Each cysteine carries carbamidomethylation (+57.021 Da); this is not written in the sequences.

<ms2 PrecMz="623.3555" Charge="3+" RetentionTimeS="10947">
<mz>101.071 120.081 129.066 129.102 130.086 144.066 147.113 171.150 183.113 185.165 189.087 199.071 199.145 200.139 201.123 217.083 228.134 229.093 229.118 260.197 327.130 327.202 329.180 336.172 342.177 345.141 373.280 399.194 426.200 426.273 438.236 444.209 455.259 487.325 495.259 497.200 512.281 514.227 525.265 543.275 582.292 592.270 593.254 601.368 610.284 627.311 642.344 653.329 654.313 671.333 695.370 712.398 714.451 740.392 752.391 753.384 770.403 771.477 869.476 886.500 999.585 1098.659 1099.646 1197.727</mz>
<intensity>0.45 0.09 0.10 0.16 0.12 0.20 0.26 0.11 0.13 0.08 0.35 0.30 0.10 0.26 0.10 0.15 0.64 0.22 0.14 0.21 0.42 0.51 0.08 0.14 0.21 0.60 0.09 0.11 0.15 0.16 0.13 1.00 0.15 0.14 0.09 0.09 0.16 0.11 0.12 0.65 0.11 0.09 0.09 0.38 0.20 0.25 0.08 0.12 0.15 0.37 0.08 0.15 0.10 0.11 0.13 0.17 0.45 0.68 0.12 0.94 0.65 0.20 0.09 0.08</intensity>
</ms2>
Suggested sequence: DTQVVQVVLDGLNNILK - 0.99
Chemical formula: C82H142N22O27
Explained intensity: 82%
Bond coverage: 15 of 16
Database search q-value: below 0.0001
Explained peaks:
  101.07 Imm-Q
  129.10 y1-18
  130.09 y1-17
  147.11 y1
  171.15 internal VV-28
  189.09 a2
  199.07 b2-18
  199.15 internal VV
  200.14 internal QV-28
  201.12 internal LD-28
  217.08 b2
  228.13 internal QV
  229.09 internal NN
  229.12 internal LD
  260.20 y2
  327.13 b3-18
  327.20 internal QVV
  329.18 internal TQV
  342.18 internal LNN
  345.14 b3
  373.28 y3
  426.20 b4-18
  426.27 internal VVQV
  444.21 b4
  455.26 internal QVVQ
  487.33 y4
  525.27 b5-18
  543.28 b5
  601.37 y5
  653.33 b6-18
  654.31 b6-17
  671.33 b6
  714.45 y6
  752.39 b7-18
  753.38 b7-17
  770.40 b7
  771.48 y7
  869.48 b8
  886.50 y8
  999.59 y9
  1098.66 y10
  1197.73 y11

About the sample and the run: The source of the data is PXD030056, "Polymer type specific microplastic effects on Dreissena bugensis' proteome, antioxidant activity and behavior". Species of origin: Dreissena rostriformis bugensis. Sample details: material: digestive gland. Peptides were generated by digestion with trypsin. The instrument was Q Exactive HF-X.